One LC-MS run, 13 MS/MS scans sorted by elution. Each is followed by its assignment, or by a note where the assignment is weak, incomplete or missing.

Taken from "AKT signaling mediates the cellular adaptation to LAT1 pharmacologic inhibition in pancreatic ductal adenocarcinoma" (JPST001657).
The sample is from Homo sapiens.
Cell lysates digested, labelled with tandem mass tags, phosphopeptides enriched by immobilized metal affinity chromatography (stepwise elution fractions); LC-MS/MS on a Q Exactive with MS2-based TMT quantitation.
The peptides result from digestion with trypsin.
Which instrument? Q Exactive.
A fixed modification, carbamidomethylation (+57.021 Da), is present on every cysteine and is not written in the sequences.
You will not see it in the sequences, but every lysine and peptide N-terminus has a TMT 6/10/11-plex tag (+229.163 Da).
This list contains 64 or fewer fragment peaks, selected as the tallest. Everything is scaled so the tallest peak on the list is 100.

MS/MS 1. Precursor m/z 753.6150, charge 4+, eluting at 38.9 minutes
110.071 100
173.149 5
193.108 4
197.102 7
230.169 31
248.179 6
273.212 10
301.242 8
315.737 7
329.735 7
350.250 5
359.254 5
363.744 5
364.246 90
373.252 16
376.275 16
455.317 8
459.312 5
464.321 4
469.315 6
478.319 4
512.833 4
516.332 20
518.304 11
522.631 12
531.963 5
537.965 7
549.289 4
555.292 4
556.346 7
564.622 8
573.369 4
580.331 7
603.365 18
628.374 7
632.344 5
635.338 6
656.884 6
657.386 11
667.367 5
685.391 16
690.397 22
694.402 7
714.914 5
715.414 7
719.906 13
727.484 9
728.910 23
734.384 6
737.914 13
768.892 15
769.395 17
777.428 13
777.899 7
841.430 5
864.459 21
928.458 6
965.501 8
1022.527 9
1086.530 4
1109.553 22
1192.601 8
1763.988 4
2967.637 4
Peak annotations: y(1) at 376.28; y(3) at 580.33; y(4) at 667.37; y(6) at 841.43; y(7) at 928.46; y(9) at 1086.53; b(2)²⁺ at 329.74; b(5)²⁺ at 518.30; b(11)²⁺ at 734.38; b(12)²⁺ at 777.90; b(13)³⁺ at 564.62; y(2)-CH4SO at 459.31; y(3)-CH4SO at 516.33; y(4)-CH4SO at 603.37; y(5)-CH4SO at 690.40; y(6)-CH4SO at 777.43; y(7)-CH4SO at 864.46; y(9)-CH4SO at 1022.53; b(3)-H3PO4 at 727.48; b(3)-H3PO4²⁺ at 364.25; b(5)-H3PO4²⁺ at 469.32; b(6)-H3PO4²⁺ at 512.83; b(7)-H3PO4²⁺ at 556.35; b(9)-H3PO4²⁺ at 628.37; b(10)-H3PO4²⁺ at 656.88; b(11)-H3PO4²⁺ at 685.39; b(12)-H3PO4²⁺ at 728.91; b(12)-H2O²⁺ at 768.89; a(1) at 273.21; imm(H) at 110.07; whole tag at 230.17; b(12)-H2O²⁺+i at 769.40
What it could be: {"AKS(ph)PISSGSGGSHM(ox)SGTSSSSGM(ox)K": 0.98}
PTMs: phosphorylation on S3, oxidation on M14 and oxidation on M23
Monoisotopic mass: 3010.4346 Da
Protein match: Mediator of RNA polymerase II transcription subunit 1 (MED1, Q15648)

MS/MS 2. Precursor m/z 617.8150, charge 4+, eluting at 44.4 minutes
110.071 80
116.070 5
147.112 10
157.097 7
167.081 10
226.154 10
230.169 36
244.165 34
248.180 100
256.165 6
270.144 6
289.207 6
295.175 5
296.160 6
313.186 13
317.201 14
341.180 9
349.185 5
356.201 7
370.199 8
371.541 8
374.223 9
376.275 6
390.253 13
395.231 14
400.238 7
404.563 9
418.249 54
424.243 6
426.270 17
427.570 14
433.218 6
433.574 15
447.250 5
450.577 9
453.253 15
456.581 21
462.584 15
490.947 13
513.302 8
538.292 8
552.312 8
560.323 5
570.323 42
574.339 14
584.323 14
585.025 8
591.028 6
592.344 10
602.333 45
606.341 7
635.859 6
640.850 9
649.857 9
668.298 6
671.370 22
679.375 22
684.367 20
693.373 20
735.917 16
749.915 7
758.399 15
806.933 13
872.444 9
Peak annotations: y(1) at 376.28; b(1) at 317.20; b(2) at 418.25; b(4) at 602.33; b(5)²⁺ at 370.20; b(2)-H2O at 400.24; b(4)-H2O at 584.32; b(7)-H3PO4²⁺ at 433.22; a(1) at 289.21; a(2) at 390.25; a(4) at 574.34; imm(H) at 110.07; whole tag at 230.17
What it could be: {"STPSHGS(ph)VSSLNSTGSLSPK": 0.60, "STPSHGSVS(ph)SLNSTGSLSPK": 0.05, "STPSHGSVSS(ph)LNSTGSLSPK": 0.05, "STPSHGSVSSLNS(ph)TGSLSPK": 0.05}
Too few site-determining ions to place the modification firmly.

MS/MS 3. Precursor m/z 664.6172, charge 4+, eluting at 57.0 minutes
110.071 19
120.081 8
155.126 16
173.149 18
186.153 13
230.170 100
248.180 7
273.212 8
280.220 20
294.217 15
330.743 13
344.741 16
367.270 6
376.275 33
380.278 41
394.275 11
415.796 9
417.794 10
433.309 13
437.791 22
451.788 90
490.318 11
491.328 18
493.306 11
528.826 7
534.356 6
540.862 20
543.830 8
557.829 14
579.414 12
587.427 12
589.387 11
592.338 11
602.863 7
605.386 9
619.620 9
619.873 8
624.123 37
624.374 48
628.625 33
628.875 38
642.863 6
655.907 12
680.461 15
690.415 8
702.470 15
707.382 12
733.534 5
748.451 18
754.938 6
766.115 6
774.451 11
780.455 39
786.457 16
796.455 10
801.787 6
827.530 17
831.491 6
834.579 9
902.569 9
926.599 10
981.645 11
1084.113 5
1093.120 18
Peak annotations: y(1) at 376.28; y(2) at 733.53; y(2)²⁺ at 367.27; y(3) at 834.58; y(3)²⁺ at 417.79; y(4) at 981.65; y(4)²⁺ at 491.33; y(5)²⁺ at 540.86; y(6)²⁺ at 605.39; y(7)²⁺ at 655.91; b(1) at 587.43; b(1)²⁺ at 294.22; b(2)²⁺ at 344.74; b(3)²⁺ at 394.28; b(4) at 902.57; b(4)²⁺ at 451.79; y(8)-H3PO4²⁺ at 690.42; y(9)-H3PO4²⁺ at 754.94; imm(F) at 120.08; whole tag at 230.17
What it could be: {"KTVDM(ox)ES(ph)TEVFTKK": 0.85, "KTVDM(ox)EST(ph)EVFTKK": 0.10}
Too few site-determining ions to place the modification firmly.
PTMs: oxidation on M5 and phosphorylation on S7
Monoisotopic mass: 2654.4413 Da
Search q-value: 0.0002
Protein match: Alpha-S2-casein (CSN1S2, P02663)

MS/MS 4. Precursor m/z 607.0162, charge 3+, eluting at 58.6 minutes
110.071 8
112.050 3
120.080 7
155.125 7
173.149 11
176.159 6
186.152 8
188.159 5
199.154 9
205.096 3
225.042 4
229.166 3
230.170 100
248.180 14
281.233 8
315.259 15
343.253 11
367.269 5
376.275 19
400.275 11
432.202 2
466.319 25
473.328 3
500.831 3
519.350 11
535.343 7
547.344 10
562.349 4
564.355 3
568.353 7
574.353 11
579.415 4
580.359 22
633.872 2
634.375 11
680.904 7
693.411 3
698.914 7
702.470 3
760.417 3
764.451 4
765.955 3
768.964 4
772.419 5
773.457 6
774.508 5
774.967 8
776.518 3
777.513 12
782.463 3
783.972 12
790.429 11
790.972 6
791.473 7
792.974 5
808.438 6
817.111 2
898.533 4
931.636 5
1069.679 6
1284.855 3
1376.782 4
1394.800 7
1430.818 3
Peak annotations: y(1) at 376.28; y(2)²⁺ at 367.27; y(4) at 931.64; y(4)²⁺ at 466.32; b(1) at 343.25; b(2) at 400.28; b(3) at 547.34; b(4) at 634.38; y(5)-H3PO4²⁺ at 500.83; b(6)-H3PO4 at 790.43; a(1) at 315.26; a(3) at 519.35; p-H3PO4³⁺ at 574.35; imm(F) at 120.08; whole tag at 230.17
What it could be: {"LGFSSS(ph)PTKK": 0.98}
PTMs: phosphorylation on S6
Monoisotopic mass: 1818.0261 Da
Protein match: Protein AHNAK2 (AHNAK2, Q8IVF2)

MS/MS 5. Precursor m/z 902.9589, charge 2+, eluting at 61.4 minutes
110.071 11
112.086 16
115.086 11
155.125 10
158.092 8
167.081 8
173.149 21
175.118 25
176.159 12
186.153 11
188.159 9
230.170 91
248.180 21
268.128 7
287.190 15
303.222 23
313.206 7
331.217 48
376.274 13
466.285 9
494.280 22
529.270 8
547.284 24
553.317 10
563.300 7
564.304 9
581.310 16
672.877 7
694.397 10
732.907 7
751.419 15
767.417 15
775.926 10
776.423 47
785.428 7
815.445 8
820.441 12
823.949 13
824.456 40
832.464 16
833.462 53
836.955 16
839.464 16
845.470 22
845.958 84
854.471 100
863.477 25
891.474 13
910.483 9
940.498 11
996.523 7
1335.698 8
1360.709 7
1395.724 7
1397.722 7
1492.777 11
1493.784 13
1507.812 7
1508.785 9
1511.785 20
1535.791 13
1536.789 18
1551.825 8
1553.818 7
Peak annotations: y(1) at 175.12; y(5) at 547.28; b(1) at 331.22; b(2) at 494.28; b(3) at 581.31; b(4) at 694.40; b(5) at 751.42; y(1)-NH3 at 158.09; y(5)-H2O at 529.27; b(3)-H2O at 563.30; b(6)-H3PO4 at 820.44; b(7)-H3PO4 at 891.47; b(11)-H3PO4²⁺ at 672.88; a(1) at 303.22; a(2) at 466.29; a(3) at 553.32; imm(R-NH3) at 112.09; whole tag at 230.17
What it could be: {"TYSLGS(ph)ALRPSTSR": 0.55, "TYSLGSALRPS(ph)TSR": 0.30, "TYSLGSALRPSTS(ph)R": 0.10}
Too few site-determining ions to place the modification firmly.
Protein match: Vimentin (VIM, P08670)

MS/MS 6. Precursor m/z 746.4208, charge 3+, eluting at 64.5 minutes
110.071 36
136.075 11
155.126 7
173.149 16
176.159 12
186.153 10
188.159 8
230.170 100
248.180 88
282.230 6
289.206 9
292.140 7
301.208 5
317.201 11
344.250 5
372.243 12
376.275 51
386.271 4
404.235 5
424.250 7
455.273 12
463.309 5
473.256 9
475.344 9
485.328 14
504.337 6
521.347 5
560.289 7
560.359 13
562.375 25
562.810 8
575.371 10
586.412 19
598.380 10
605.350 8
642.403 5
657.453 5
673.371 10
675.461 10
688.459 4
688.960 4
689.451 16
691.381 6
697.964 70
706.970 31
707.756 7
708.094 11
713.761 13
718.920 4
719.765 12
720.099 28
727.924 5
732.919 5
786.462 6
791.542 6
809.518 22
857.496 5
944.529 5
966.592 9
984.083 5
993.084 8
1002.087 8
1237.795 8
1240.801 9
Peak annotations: y(1) at 376.28; y(2) at 504.34; y(3) at 575.37; y(4) at 688.46; y(8)²⁺ at 605.35; b(1) at 386.27; b(8)-H2O²⁺ at 562.81; p-H3PO4³⁺ at 713.76; whole tag at 230.17
What it could be: {"RRASQEANLLT(ph)LAQK": 0.70, "RRAS(ph)QEANLLTLAQK": 0.20}
Too few site-determining ions to place the modification firmly.
Protein match: Mitotic deacetylase-associated SANT domain protein (MIDEAS, Q6PJG2)

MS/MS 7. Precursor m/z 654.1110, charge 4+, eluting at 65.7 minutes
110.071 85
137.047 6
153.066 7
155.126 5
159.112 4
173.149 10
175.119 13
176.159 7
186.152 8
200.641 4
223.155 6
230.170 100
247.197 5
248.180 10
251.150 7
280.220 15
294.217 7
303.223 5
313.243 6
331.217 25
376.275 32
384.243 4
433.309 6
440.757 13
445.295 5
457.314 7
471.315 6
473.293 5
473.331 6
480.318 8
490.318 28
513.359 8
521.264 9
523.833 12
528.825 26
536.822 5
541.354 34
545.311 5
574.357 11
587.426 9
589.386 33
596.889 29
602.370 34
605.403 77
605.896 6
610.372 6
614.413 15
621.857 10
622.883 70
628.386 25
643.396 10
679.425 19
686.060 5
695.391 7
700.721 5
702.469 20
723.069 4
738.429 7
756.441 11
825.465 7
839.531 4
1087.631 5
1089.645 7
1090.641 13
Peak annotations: y(1) at 376.28; y(3) at 602.37; y(4)²⁺ at 480.32; y(5)²⁺ at 523.83; y(6)²⁺ at 574.36; y(7)²⁺ at 622.88; y(8)²⁺ at 679.43; b(1) at 331.22; b(3) at 541.35; b(4) at 628.39; b(5) at 756.44; y(4)-H2O²⁺ at 471.32; b(4)-H2O at 610.37; b(5)-H2O at 738.43; b(6)-H3PO4 at 825.47; a(1) at 303.22; a(3) at 513.36; int(PTSK) at 643.40; whole tag at 230.17
What it could be: {"TPLSQS(ph)M(ox)SVLPTSKPEK": 0.55, "TPLSQSM(ox)S(ph)VLPTSKPEK": 0.40}
Too few site-determining ions to place the modification firmly.
Protein match: Rab11 family-interacting protein 1 (RAB11FIP1, Q6WKZ4)

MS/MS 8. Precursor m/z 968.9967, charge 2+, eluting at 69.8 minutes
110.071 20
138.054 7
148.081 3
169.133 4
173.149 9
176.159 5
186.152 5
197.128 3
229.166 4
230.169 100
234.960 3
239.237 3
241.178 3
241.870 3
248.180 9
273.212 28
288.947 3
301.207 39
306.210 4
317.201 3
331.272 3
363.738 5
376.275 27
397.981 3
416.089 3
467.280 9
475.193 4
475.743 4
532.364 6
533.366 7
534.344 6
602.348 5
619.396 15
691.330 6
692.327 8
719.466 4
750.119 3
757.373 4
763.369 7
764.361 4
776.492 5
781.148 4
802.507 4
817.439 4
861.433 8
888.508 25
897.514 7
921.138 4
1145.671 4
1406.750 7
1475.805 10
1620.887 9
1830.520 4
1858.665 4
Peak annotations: y(1) at 376.28; y(3) at 532.36; y(4) at 619.40; b(1) at 301.21; y(10)-CH4SO at 1145.67; b(3)-H3PO4 at 467.28; a(1) at 273.21; whole tag at 230.17
What it could be: {"APS(ph)YSGLSM(ox)VSGVK": 0.40, "APSY(ph)SGLSM(ox)VSGVK": 0.15, "APSYS(ph)GLSM(ox)VSGVK": 0.15, "APSYSGLS(ph)M(ox)VSGVK": 0.15}
Too few site-determining ions to place the modification firmly.
Protein match: Spastin (SPAST, Q9UBP0)

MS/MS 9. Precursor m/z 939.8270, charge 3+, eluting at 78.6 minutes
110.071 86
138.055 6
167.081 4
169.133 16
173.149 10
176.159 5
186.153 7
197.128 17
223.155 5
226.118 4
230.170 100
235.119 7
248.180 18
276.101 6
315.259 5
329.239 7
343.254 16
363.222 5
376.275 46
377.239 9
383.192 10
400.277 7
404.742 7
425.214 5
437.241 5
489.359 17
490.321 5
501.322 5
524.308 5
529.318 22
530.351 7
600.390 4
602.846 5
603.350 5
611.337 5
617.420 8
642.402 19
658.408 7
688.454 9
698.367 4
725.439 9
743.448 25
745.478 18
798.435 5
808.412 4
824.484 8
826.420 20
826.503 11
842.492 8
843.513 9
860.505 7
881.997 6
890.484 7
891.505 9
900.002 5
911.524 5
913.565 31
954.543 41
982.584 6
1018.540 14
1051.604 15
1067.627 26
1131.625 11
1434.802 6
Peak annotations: y(1) at 376.28; y(2) at 489.36; y(3) at 617.42; y(4) at 688.45; y(5) at 745.48; y(7) at 913.57; b(1) at 343.25; b(2) at 400.28; b(3) at 529.32; b(4) at 642.40; b(5) at 743.45; b(6) at 890.48; b(7) at 1018.54; b(8) at 1131.63; y(3)-NH3 at 600.39; y(8)-H3PO4 at 982.58; b(5)-H2O at 725.44; b(7)-CH4SO at 954.54; b(8)-CH4SO at 1067.63; a(1) at 315.26; a(3) at 501.32; int(PV-CO) at 169.13; int(PV) at 197.13; int(PAG) at 226.12; int(HP) at 235.12; int(M(ox)Q) at 276.10; int(PVAD) at 383.19; int(PAGAQ) at 425.21; imm(H) at 110.07; whole tag at 230.17
What it could be: {"LGELTM(ox)QLHPVADSS(ph)PAGAQIK": 0.85, "LGELTM(ox)QLHPVADS(ph)SPAGAQIK": 0.10}
Too few site-determining ions to place the modification firmly.
PTMs: oxidation on M6 and phosphorylation on S15
Monoisotopic mass: 2816.4549 Da
Protein match: Isoform 2 of BPTF-associated chromatin complex component 1 (BACC1, Q8IXM2-2)

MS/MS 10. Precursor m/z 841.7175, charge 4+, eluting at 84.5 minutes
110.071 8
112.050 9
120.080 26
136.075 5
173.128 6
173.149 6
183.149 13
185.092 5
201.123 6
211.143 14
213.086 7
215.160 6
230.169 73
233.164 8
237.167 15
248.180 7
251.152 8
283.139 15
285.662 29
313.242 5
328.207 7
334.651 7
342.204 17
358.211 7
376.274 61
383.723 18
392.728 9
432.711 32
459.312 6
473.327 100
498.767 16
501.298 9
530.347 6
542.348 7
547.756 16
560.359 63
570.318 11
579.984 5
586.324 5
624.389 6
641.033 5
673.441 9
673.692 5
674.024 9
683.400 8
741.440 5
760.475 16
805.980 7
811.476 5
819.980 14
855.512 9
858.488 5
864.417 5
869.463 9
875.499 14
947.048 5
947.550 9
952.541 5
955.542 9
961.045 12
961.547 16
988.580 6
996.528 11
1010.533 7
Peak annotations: y(1) at 376.27; y(2) at 473.33; y(2)²⁺ at 237.17; y(3) at 560.36; y(4) at 673.44; y(5) at 760.48; y(6) at 875.50; y(7) at 988.58; b(2) at 501.30; b(2)²⁺ at 251.15; b(3)²⁺ at 334.65; b(7)²⁺ at 547.76; b(14)³⁺ at 673.69; y(3)-H2O at 542.35; b(3)-H3PO4 at 570.32; b(3)-H3PO4²⁺ at 285.66; b(4)-H3PO4 at 683.40; b(4)-H3PO4²⁺ at 342.20; b(5)-H2O at 864.42; b(5)-H3PO4²⁺ at 392.73; b(5)-H2O²⁺ at 432.71; b(7)-H3PO4 at 996.53; b(7)-H3PO4²⁺ at 498.77; b(11)-H3PO4²⁺ at 819.98; b(14)-H3PO4²⁺ at 961.05; int(SI-CO) at 173.13; int(PL-CO) at 183.15; int(SP) at 185.09; int(SI) at 201.12; int(PL) at 211.14; int(PD) at 213.09; int(PGQ) at 283.14; int(PLF) at 358.21; int(TK) at 459.31; int(ATK) at 530.35; int(PLFLD) at 586.32; int(PDIATK) at 855.51; imm(F) at 120.08; whole tag at 230.17; b(14)³⁺+i at 674.02; b(14)-H3PO4²⁺+i at 961.55
What it could be: {"RDS(ph)ITPDIATKPGQPLFLDSISPK": 0.99}
PTMs: phosphorylation on S3
Monoisotopic mass: 3362.8459 Da
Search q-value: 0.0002
Protein match: Zinc finger protein 800 (ZNF800, Q2TB10)

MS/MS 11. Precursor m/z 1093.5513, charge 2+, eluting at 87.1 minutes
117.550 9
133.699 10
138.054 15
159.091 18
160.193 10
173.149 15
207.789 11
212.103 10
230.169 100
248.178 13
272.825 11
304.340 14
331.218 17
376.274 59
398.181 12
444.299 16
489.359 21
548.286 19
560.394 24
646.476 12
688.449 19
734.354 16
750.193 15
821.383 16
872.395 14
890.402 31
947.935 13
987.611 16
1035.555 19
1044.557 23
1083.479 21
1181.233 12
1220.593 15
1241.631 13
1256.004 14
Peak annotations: y(1) at 376.27; y(2) at 489.36; y(3) at 560.39; y(4) at 688.45; y(6) at 987.61; b(4) at 548.29; b(6) at 734.35; b(7) at 821.38; b(8)-H3PO4 at 890.40; p-H3PO4²⁺ at 1044.56; int(PNW) at 398.18; imm(W) at 159.09; whole tag at 230.17
What it could be: {"SSGSEGSS(ph)PNWLQALK": 0.98}
PTMs: phosphorylation on S8
Monoisotopic mass: 2185.0822 Da
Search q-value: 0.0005
Protein match: 182 kDa tankyrase-1-binding protein (TNKS1BP1, Q9C0C2)

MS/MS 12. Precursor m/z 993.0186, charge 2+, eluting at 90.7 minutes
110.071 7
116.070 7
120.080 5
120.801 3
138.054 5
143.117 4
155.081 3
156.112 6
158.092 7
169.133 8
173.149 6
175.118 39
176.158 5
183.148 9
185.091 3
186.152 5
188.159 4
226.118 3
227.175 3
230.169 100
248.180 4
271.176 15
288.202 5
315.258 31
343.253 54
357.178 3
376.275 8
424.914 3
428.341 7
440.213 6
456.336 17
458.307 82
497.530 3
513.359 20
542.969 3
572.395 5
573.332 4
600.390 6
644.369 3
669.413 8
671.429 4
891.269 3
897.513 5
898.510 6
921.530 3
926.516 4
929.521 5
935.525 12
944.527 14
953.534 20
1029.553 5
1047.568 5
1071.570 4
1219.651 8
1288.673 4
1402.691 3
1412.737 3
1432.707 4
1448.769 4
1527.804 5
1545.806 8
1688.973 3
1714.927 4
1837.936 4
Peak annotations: y(1) at 175.12; y(2) at 288.20; y(4) at 458.31; y(5) at 573.33; y(6) at 644.37; y(9) at 897.51; y(11) at 1071.57; b(1) at 343.25; b(2) at 456.34; b(3) at 513.36; b(4) at 600.39; y(1)-NH3 at 158.09; y(2)-NH3 at 271.18; b(5)-H3PO4 at 669.41; b(9)-H3PO4 at 1047.57; a(1) at 315.26; a(2) at 428.34; a(4) at 572.40; int(GP) at 155.08; int(II) at 227.18; int(ADGI) at 357.18; int(PVADG) at 440.21; imm(F) at 120.08; whole tag at 230.17; y(9)+i at 898.51
What it could be: {"LLGSS(ph)FSSGPVADGIIR": 0.80, "LLGSSFSS(ph)GPVADGIIR": 0.10}
Too few site-determining ions to place the modification firmly.
Protein match: Protein sprouty homolog 2 (SPRY2, O43597)

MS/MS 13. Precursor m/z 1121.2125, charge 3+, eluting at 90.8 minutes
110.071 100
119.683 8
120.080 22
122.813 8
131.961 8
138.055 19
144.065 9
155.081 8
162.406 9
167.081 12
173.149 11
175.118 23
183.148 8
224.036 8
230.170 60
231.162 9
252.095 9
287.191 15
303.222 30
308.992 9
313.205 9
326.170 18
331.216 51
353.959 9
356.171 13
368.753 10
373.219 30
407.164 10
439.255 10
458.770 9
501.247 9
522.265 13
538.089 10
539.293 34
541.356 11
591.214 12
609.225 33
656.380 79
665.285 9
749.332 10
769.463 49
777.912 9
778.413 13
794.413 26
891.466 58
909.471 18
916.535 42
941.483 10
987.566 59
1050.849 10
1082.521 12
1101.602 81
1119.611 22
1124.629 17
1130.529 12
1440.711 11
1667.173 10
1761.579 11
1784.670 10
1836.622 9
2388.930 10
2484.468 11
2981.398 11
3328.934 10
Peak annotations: y(1) at 175.12; y(3) at 373.22; b(1) at 331.22; b(3) at 541.36; b(4) at 656.38; b(5) at 769.46; b(6) at 916.54; b(7) at 987.57; b(8) at 1124.63; b(12)²⁺ at 777.91; b(19)²⁺ at 1130.53; y(5)-H3PO4 at 539.29; y(8)-H3PO4 at 794.41; y(9)-H3PO4 at 891.47; y(11)-H3PO4 at 1101.60; y(14)-H3PO4 at 1440.71; a(1) at 303.22; int(GP) at 155.08; int(PLD) at 326.17; int(FAH) at 356.17; int(PGDH) at 407.16; int(PLDL) at 439.26; int(PGDHSD) at 609.23; imm(H) at 110.07; imm(F) at 120.08; whole tag at 230.17; b(12)²⁺+i at 778.41
What it could be: {"TPLDLFAHFGPEPGDHSDPLPPSAPS(ph)PTR": 0.95}
PTMs: phosphorylation on S26
Monoisotopic mass: 3360.6019 Da
Protein match: Zinc finger protein 687 (ZNF687, Q8N1G0)